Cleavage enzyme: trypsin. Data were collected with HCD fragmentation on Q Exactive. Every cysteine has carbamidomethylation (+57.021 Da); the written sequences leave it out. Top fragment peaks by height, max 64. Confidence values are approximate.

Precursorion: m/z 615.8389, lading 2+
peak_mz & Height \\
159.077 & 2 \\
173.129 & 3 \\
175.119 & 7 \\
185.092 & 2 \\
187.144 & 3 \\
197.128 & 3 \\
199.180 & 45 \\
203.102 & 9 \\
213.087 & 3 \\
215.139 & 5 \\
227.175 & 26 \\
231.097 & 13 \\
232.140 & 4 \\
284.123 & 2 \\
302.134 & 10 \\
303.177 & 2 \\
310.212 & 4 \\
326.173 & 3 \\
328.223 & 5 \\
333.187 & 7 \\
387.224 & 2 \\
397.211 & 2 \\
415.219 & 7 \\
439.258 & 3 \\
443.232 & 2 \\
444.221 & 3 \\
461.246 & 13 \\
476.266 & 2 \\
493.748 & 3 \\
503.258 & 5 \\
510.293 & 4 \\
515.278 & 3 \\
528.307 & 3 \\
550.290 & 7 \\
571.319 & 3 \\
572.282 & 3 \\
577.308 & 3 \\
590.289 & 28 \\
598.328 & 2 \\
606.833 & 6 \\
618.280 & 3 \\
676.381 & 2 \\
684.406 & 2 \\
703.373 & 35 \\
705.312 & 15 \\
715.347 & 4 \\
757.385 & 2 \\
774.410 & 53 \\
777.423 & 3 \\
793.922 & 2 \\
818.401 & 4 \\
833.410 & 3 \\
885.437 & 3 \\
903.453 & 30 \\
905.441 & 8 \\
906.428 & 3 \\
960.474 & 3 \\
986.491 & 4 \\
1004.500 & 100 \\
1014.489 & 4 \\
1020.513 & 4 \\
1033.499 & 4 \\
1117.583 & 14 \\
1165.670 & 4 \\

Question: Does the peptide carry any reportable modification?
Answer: None to report.

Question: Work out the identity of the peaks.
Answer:
159.077 → int(TG)
175.119 → y1
187.144 → int(LT-CO)
197.128 → int(LT-H2O)
199.180 → a2
203.102 → int(TE-CO)
213.087 → int(TE-H2O)
215.139 → int(LT)
227.175 → b2
231.097 → int(TE)
232.140 → y2
284.123 → int(TEA-H2O)
302.134 → int(TEA)
310.212 → b3-H2O
328.223 → b3
333.187 → y3
415.219 → int(LTEA)
439.258 → b4-H2O
443.232 → y4-H2O
444.221 → y4-NH3
461.246 → y4
493.748 → y9-H2O^2+
510.293 → b5-H2O
528.307 → b5
550.290 → y10-H2O^2+
572.282 → y5-H2O
590.289 → y5
606.833 → p-H2O^2+
703.373 → y6
757.385 → y7-NH3
774.410 → y7
885.437 → y8-H2O
903.453 → y8
986.491 → y9-H2O
1004.500 → y9
1117.583 → y10

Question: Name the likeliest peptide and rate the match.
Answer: ILTEALEQTGR 99%